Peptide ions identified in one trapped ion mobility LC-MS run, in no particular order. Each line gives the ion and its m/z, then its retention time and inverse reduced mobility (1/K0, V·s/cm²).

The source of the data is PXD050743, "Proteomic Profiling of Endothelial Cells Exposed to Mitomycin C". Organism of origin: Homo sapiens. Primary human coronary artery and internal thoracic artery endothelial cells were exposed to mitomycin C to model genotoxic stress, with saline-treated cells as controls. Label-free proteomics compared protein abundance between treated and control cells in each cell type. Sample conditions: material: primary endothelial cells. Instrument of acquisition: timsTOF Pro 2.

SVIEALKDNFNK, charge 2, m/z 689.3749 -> 1/K0 0.998, RT 31.9 min
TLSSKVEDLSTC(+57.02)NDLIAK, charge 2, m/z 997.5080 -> 1/K0 1.180, RT 30.2 min
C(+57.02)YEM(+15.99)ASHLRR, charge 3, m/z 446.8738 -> 1/K0 0.756, RT 6.8 min
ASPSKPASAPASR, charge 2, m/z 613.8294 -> 1/K0 0.924, RT 6.0 min
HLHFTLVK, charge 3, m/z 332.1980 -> 1/K0 0.708, RT 19.5 min
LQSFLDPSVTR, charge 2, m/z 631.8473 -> 1/K0 0.932, RT 33.8 min
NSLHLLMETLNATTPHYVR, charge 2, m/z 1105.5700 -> 1/K0 1.321, RT 49.8 min
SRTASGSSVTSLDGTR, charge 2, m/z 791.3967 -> 1/K0 1.005, RT 10.2 min
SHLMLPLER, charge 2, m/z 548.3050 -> 1/K0 0.884, RT 28.8 min
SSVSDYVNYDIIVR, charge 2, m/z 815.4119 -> 1/K0 1.041, RT 43.6 min
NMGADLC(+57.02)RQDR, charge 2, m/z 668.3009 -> 1/K0 0.940, RT 9.7 min
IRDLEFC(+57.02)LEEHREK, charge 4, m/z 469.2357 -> 1/K0 0.724, RT 21.0 min
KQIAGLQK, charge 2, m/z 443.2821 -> 1/K0 0.803, RT 8.3 min
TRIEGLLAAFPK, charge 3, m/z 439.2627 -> 1/K0 0.753, RT 43.8 min
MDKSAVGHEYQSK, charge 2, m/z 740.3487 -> 1/K0 0.992, RT 6.8 min
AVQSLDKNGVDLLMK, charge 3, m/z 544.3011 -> 1/K0 0.822, RT 33.1 min
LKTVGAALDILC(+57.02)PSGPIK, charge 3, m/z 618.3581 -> 1/K0 0.846, RT 47.3 min
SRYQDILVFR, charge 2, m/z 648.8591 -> 1/K0 0.959, RT 34.0 min
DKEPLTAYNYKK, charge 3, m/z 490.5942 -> 1/K0 0.808, RT 11.8 min
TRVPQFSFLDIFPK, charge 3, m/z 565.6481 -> 1/K0 0.811, RT 59.7 min
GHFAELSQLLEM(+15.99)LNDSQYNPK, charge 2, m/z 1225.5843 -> 1/K0 1.323, RT 58.4 min
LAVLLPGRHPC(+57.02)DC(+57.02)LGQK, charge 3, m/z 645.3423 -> 1/K0 0.890, RT 26.3 min
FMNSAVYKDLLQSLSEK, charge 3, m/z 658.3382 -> 1/K0 0.837, RT 53.2 min
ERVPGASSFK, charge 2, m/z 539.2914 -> 1/K0 0.884, RT 11.1 min
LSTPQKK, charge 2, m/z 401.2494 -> 1/K0 0.772, RT 5.6 min
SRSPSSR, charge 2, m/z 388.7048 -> 1/K0 0.735, RT 10.8 min
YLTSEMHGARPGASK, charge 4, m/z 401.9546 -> 1/K0 0.773, RT 9.7 min
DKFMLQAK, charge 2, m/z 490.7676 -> 1/K0 0.831, RT 15.7 min
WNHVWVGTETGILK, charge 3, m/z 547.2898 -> 1/K0 0.776, RT 37.8 min
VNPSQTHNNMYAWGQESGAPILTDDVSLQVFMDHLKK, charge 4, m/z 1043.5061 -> 1/K0 1.105, RT 57.3 min
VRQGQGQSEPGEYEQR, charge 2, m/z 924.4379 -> 1/K0 1.063, RT 6.9 min
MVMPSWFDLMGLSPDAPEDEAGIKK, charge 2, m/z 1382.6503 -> 1/K0 1.359, RT 61.4 min
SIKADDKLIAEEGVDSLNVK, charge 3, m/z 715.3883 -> 1/K0 0.924, RT 30.8 min